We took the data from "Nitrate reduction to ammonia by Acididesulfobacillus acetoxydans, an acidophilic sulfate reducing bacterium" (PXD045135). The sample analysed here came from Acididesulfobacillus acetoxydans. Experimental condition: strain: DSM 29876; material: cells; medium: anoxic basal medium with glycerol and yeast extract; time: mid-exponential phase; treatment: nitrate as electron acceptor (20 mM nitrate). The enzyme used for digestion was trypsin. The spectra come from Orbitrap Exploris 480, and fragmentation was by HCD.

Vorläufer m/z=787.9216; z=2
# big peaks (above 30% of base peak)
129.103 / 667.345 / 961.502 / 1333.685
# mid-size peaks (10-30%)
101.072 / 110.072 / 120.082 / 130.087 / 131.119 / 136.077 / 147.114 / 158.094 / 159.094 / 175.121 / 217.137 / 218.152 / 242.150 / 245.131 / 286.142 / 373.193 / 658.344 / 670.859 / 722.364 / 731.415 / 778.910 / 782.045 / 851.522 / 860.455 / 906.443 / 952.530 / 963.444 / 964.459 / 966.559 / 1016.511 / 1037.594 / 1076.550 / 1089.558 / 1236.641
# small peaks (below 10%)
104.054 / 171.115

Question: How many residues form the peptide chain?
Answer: Residues: 14.

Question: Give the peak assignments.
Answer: 175.121 (y1), 731.415 (y7), 860.455 (y8), 961.502 (y9), 1089.558 (y10), 1236.641 (y11), 1333.685 (y12), 667.345 (y12^2), 242.150 (b2), 158.094 (y1-17), 658.344 (y12-18^2), 722.364 (y13-18^2), 778.910 (p-18^2), 217.137 (int PF-28), 245.131 (int PF), 373.193 (int QPF), 101.072 (Imm-Q), 120.082 (Imm-F)

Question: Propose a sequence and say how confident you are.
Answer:
- IQPFQTEAAESVVR, 99%

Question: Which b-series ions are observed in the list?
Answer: b2.

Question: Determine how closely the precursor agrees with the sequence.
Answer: Compared with the calculated m/z (787.9123), the error amounts to +11.8 ppm.

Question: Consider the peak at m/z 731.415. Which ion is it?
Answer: m/z 731.415: y7, the last 7 residues (AAESVVR), charge 1+.

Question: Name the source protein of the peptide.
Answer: Type III restriction enzyme, res subunit (DEACI_1511, A0A8S0W2P7), residues 7 to 20.